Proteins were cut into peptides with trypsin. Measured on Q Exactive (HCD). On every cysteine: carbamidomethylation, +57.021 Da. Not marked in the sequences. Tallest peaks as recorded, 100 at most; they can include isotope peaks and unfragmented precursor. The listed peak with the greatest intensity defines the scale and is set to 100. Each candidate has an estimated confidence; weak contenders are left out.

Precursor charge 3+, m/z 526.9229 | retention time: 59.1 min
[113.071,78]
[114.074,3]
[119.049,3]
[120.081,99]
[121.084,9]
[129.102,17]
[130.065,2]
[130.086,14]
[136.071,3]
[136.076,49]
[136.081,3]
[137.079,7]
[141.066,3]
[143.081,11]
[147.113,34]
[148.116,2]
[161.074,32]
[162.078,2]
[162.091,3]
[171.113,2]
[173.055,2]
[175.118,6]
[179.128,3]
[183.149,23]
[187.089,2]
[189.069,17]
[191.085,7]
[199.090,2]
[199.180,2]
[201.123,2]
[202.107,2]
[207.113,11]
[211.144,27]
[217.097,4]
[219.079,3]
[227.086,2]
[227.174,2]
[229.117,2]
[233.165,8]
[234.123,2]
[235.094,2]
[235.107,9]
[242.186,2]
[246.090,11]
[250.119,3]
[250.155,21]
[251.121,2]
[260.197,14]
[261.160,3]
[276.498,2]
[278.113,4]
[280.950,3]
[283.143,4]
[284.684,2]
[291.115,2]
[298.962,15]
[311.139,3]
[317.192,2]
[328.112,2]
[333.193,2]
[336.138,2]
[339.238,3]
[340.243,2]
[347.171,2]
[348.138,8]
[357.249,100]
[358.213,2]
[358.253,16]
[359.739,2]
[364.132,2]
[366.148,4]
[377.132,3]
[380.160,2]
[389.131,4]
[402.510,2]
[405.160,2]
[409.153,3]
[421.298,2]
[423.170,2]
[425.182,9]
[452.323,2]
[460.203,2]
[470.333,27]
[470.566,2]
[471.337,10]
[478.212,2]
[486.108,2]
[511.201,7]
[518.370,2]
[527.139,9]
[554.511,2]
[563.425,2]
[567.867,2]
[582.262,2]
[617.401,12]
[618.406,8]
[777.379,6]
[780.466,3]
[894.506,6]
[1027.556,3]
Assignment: GMFSMMNYFLPLK, 99%
Molecular formula: C74H111N15O17S3; Bonds covered: 10 of 12; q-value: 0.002; Measured neutral mass: 1577.747 Da; Order not shown by the fragments: G1-M2
Fragment matches:
mz,ion
147.113,y(1)
260.197,y(2)
357.249,y(3)
179.128,y(3)++
470.333,y(4)
617.401,y(5)
780.466,y(6)
894.506,y(7)
189.069,b(2)
336.138,b(3)
423.170,b(4)
129.102,y(1)-H2O
130.086,y(1)-NH3
242.186,y(2)-H2O
339.238,y(3)-H2O
452.323,y(4)-H2O
405.160,b(4)-H2O
161.074,a(2)
183.149,int(LP-CO)
191.085,int(SM-CO)
207.113,int(FS-CO)
211.144,int(LP)
217.097,int(FS-H2O)
219.079,int(SM)
233.165,int(FL-CO)
235.107,int(FS)
246.090,int(MN)
250.119,int(NY-CO)
261.160,int(FL)
278.113,int(NY)
283.143,int(YF-CO)
311.139,int(YF)
348.138,int(MFS-H2O)
358.213,int(FLP)
366.148,int(MFS)
377.132,int(MMN)
409.153,int(MNY)
425.182,int(NYF)
120.081,Imm-F
136.076,Imm-Y
121.084,Imm-F isotope
137.079,Imm-Y isotope
148.116,y(1) isotope
162.078,a(2) isotope
358.253,y(3) isotope
471.337,y(4) isotope
618.406,y(5) isotope